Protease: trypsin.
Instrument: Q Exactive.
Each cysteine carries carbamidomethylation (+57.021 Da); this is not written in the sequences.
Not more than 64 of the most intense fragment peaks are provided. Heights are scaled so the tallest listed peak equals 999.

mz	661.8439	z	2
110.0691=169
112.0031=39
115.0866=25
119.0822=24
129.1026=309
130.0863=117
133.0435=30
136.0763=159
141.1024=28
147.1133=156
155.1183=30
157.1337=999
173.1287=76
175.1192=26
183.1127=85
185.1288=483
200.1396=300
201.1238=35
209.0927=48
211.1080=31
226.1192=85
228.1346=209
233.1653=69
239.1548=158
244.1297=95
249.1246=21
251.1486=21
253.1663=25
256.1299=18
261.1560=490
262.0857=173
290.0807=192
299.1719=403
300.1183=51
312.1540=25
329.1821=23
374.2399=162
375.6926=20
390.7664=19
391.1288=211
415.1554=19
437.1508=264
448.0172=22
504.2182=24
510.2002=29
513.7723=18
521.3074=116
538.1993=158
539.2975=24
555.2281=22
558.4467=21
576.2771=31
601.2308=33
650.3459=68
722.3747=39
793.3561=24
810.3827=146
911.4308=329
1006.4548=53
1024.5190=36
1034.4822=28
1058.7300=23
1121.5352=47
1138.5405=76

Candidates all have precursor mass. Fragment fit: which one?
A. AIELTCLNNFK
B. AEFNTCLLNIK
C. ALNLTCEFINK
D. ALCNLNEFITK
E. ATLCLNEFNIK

Option C. Matching the b and y ions to the spectrum gives 3 for A, 2 for B, 10 for C, 3 for D and 4 for E.

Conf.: 99%
Assignments:
129.1026	y1-H2O
130.0863	y1-NH3
133.0435	immonium C(cam)
147.1133	y1
157.1337	a2
185.1288	b2
200.1396	LN-CO internal
228.1346	LN internal
244.1297	y2-NH3
261.1560	y2
262.0857	TC internal
290.0807	CE internal
299.1719	b3
329.1821	NLT internal
374.2399	y3
391.1288	TCE internal
437.1508	CEF internal
521.3074	y4
538.1993	TCEF internal
650.3459	y5
793.3561	y6-NH3
810.3827	y6
911.4308	y7
1024.5190	y8
1121.5352	y9-NH3